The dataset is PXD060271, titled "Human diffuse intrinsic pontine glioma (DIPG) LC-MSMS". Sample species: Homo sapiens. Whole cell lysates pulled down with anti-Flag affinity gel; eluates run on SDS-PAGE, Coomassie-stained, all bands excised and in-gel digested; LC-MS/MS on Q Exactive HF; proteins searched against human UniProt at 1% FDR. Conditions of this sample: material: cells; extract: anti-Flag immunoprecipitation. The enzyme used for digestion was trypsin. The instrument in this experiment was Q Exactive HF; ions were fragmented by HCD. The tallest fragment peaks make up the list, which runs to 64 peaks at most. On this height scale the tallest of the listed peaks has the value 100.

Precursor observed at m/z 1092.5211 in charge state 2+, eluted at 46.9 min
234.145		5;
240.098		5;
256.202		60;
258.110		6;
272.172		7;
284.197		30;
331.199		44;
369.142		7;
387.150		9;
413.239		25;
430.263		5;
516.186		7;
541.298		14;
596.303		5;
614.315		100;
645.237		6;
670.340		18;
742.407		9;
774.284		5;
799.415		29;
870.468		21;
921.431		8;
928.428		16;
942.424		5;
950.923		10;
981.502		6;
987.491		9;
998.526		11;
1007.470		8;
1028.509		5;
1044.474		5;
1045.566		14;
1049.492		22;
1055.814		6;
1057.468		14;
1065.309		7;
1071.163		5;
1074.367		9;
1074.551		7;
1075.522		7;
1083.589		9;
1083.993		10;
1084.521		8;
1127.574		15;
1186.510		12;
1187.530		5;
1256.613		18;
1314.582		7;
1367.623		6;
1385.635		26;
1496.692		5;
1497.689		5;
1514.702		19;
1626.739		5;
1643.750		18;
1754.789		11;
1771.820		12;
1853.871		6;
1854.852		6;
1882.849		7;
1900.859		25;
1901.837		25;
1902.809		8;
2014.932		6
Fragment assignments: {"234.15": "y2", "240.10": "internal EQ-H2O", "256.20": "a2", "258.11": "internal EQ", "284.20": "b2", "331.20": "y3", "369.14": "internal EQE-H2O", "387.15": "internal EQE", "413.24": "b3", "541.30": "b4", "596.30": "y6-H2O", "614.32": "y6", "670.34": "b5", "742.41": "y7", "870.47": "y9", "928.43": "b7", "942.42": "y17-NH3²⁺", "950.92": "y17²⁺", "981.50": "y10-NH3", "998.53": "y10", "1007.47": "y18²⁺", "1057.47": "b8", "1083.99": "p-NH3²⁺", "1127.57": "y11", "1186.51": "b9", "1256.61": "y12", "1314.58": "b10", "1385.64": "y13", "1496.69": "y14-H2O", "1497.69": "y14-NH3", "1514.70": "y14", "1643.75": "y15", "1754.79": "y16-NH3", "1771.82": "y16", "1882.85": "y17-H2O", "1900.86": "y17"}
Best match: (cam)-ILEQEEEEEQAGKPGEPSK [90%]
Calculated monoisotopic mass: 2183.0230 Da; Error: +2.1 ppm; Backbone bonds with an ion: 14 of 18; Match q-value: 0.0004; Protein: Serrate RNA effector molecule homolog (SRRT, Q9BXP5); Location: 267-285; Measured neutral mass: 2183.028 Da